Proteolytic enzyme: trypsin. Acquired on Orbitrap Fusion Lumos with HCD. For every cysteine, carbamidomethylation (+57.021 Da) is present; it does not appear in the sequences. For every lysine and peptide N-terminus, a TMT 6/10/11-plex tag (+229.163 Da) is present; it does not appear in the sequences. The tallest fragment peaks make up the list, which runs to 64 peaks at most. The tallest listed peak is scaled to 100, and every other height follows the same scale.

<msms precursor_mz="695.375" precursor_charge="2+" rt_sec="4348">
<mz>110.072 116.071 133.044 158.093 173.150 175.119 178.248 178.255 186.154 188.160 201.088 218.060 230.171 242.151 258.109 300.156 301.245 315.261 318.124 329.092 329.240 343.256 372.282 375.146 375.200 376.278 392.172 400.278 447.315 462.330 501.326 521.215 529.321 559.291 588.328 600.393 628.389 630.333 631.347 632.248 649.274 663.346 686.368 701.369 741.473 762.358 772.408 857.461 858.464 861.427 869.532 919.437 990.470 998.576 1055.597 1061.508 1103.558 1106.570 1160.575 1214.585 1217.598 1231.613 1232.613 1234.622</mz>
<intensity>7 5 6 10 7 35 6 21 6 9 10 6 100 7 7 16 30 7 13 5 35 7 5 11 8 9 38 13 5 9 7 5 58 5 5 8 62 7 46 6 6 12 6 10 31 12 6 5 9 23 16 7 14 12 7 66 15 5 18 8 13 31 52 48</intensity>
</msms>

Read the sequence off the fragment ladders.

With m/z 695.375 and charge 2+, the precursor has a neutral mass of 1388.735 Da.

y ladder (C-terminus first), start = water + proton (19.018):
y1 175.119: +156.101 = R
y3 392.172: +217.053 = a mass that would fit C(+57.02) + G
y4 521.215: +129.043 = E
y5 649.274: +128.059 = Q
y6 762.358: +113.084 = L/I
y7 861.427: +99.069 = V
y8 990.470: +129.043 = E
y9 1061.508: +71.038 = A
What is left from the last y ion to MH+: 328.23 = V with the terminal +229.16

b ladder, starting at 1.007 for a proton, read from the N-terminus:
b1 329.240: +328.233 = V with the terminal +229.16
b2 400.278: +71.038 = A
b3 529.321: +129.043 = E
b4 628.389: +99.068 = V
b5 741.473: +113.084 = L/I
b6 869.532: +128.059 = Q
b7 998.576: +129.044 = E
b8 1055.597: +57.021 = G
Interval from the last b ion to the full peptide (MH+ less H2O): 316.14 = a mass that would fit C(+57.02) + R

Joining the ladders at b 1055.597 and y 175.119: 160.03 = C(+57.02)

Matched to VAEVIQEGCR, 1388.728 Da calc. The ladders do not distinguish L from I.

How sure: 99%
Peak identities: 175.119 = y(1); 392.172 = y(3); 521.215 = y(4); 649.274 = y(5); 762.358 = y(6); 861.427 = y(7); 990.470 = y(8); 1061.508 = y(9); 329.240 = b(1); 400.278 = b(2); 529.321 = b(3); 628.389 = b(4); 741.473 = b(5); 869.532 = b(6); 998.576 = b(7); 1055.597 = b(8); 158.093 = y(1)-NH3; 318.124 = y(2)-NH3; 375.146 = y(3)-NH3; 632.248 = y(5)-NH3; 301.245 = a(1); 372.282 = a(2); 501.326 = a(3); 600.393 = a(4); 686.368 = parent-H2O 2+; 201.088 = int AE; 218.060 = int GC; 242.151 = int IQ; 258.109 = int QE; 300.156 = int AEV; 133.044 = imm. C(cam); 230.171 = intact tag